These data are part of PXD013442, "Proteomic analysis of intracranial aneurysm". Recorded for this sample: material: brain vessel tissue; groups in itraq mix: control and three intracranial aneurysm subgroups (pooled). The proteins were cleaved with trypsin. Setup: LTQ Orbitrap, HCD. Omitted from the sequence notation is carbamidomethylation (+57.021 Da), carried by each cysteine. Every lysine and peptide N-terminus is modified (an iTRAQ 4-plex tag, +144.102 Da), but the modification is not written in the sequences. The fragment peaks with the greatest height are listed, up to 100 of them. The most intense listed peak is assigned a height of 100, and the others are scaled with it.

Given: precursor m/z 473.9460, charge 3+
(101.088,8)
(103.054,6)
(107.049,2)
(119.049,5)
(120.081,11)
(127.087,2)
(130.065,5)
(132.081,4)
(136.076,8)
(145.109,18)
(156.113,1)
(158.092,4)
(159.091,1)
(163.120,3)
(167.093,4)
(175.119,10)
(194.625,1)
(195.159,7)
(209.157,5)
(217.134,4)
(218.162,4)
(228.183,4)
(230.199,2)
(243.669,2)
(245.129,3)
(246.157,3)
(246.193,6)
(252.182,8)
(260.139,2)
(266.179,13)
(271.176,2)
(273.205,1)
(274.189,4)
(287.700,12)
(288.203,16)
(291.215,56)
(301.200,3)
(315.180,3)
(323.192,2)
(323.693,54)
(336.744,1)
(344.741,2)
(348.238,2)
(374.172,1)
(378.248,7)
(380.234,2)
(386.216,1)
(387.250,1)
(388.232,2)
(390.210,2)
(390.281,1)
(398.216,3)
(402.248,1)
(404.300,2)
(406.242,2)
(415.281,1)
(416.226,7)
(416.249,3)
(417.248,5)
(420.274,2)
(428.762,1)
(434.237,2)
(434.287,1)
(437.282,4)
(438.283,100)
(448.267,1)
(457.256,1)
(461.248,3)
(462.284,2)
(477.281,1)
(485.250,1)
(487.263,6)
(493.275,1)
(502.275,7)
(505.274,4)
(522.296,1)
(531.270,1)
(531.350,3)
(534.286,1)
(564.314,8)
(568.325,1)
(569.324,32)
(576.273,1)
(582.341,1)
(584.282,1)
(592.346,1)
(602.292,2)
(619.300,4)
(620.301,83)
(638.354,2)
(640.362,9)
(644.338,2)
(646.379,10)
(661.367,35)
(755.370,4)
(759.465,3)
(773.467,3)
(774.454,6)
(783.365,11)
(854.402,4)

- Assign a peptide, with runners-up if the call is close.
  KNDIPFELR, 99%

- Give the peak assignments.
  imm F	120.08
whole tag	145.11
y1-NH3	158.09
y1	175.12
b1 2+	209.16
b2 2+	266.18
y2-NH3	271.18
y2	288.20
b3-NH3 2+	315.18
b3 2+	323.69
int. PFE	374.17
b4 2+	380.23
y3	417.25
b5 2+	428.76
b2	531.35
y4	564.31
y5-NH3	644.34
b3	646.38
y5	661.37
b4	759.47
y6	774.45

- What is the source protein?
  Glutathione S-transferase theta-1 (GSTT1, P30711), residues 23 to 31.

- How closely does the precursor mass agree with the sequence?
  Error +2.6 ppm vs. calculated m/z 473.9448.